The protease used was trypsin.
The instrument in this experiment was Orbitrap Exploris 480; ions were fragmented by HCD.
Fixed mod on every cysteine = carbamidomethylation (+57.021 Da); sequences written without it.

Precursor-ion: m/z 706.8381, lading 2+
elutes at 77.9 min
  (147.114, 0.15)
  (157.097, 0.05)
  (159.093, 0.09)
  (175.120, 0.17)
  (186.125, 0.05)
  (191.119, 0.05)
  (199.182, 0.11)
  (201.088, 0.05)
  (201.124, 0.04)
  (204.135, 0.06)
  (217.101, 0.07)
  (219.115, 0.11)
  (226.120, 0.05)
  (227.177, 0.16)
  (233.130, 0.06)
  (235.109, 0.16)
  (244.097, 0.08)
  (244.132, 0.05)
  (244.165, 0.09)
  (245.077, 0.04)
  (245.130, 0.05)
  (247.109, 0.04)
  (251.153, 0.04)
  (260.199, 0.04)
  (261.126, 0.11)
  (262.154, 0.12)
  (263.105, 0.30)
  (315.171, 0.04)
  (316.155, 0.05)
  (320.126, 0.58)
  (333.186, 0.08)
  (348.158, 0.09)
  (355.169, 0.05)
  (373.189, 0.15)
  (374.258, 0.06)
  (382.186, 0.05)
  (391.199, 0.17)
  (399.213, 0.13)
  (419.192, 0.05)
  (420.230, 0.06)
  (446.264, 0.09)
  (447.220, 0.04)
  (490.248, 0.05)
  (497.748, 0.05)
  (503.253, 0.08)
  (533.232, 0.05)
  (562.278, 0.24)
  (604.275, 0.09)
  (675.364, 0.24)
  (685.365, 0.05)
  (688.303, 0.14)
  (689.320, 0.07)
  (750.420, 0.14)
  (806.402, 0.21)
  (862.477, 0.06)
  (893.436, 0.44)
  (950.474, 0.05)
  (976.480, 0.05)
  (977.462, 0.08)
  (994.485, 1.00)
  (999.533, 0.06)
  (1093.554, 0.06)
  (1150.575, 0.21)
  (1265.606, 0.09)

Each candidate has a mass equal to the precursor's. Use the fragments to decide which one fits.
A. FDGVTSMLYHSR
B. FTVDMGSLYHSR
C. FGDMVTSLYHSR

A fits best. Totals of matched b and y ions: 16 for A, 6 for B and 8 for C.

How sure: firm, 99%
Fragment ions:
- int(GV), 157.097
- y1, 175.120
- int(VT), 201.124
- a2, 235.109
- y2, 262.154
- b2, 263.105
- b3, 320.126
- y3-NH3, 382.186
- a4, 391.199
- y3, 399.213
- b4, 419.192
- y7(2+), 447.220
- y8(2+), 497.748
- y4, 562.278
- y5, 675.364
- y6, 806.402
- y7, 893.436
- y8-H2O, 976.480
- y8-NH3, 977.462
- y8, 994.485
- y9, 1093.554
- y10, 1150.575
- y11, 1265.606